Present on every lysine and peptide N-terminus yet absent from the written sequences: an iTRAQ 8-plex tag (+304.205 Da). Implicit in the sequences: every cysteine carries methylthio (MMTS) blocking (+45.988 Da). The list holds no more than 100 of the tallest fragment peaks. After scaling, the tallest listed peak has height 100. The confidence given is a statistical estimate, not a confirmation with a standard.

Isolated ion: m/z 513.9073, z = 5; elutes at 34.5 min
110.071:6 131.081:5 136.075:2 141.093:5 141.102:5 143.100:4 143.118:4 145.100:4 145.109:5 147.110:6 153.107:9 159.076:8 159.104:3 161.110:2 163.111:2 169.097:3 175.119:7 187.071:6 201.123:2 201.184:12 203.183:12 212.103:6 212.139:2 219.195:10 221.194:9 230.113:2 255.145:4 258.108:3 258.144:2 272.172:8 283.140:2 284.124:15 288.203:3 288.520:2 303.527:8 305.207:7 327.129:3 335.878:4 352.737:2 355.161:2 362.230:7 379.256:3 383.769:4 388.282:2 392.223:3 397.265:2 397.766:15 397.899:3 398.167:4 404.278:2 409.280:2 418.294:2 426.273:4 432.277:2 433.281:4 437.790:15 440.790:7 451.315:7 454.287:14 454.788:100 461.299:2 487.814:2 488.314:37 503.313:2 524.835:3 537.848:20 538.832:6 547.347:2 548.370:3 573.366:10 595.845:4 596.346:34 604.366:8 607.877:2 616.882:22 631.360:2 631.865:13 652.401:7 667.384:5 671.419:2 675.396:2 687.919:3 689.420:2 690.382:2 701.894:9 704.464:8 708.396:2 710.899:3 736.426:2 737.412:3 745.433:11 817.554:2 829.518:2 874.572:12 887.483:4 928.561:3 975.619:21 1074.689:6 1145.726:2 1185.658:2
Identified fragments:
175.119 → y1 +R
272.172 → y2 +P
704.464 → y3 +K
352.737 → y3 2+
817.554 → y4 +I
409.280 → y4 2+
874.572 → y5 +G
437.790 → y5 2+
975.619 → y6 +T
488.314 → y6 2+
1074.689 → y7 +V
537.848 → y7 2+
1145.726 → y8 +A
573.366 → y8 2+
616.882 → y9 2+ +S
652.401 → y10 2+ +A
687.919 → y11 2+ +A
745.433 → y12 2+ +D
362.230 → b1 +G
397.766 → b2 2+ +K
454.788 → b3 2+ +N
503.313 → b4 2+ +P
538.832 → b5 2+ +A
596.346 → b6 2+ +D
631.865 → b7 2+ +A
667.384 → b8 2+ +A
710.899 → b9 2+ +S
255.145 → y2-NH3
607.877 → y9-H2O 2+
736.426 → y12-H2O 2+
701.894 → b9-H2O 2+
737.412 → b10-H2O 2+
131.081 → internal AS-CO
141.102 → internal PA-CO
159.076 → internal AS
169.097 → internal PA
187.071 → internal AD
201.123 → internal VT
212.103 → internal NP
230.113 → internal AAS
258.108 → internal ADA
258.144 → internal SAV
283.140 → internal NPA
284.124 → internal PAD
355.161 → internal PADA
398.167 → internal NPAD
547.347 → internal KN
Proposed peptide: GKNPADAASAVTGIKPR
Match probability: 99%
Lower-ranked matches: none
Calculated monoisotopic mass: 2564.5166 Da
Share of listed intensity explained: 67%
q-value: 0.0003
Taxon: Triticum aestivum
Measured neutral mass: 2564.500 Da

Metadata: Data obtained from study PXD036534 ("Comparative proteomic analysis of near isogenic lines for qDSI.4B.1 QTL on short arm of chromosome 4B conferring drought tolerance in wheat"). The specimen is from Triticum aestivum. Recorded for this sample: strain: near-isogenic line pair qDSI.4B.1-8; material: flag leaf; time: 7 days after anthesis; fraction: 8. Protease: trypsin. The instrument used was Q Exactive HF.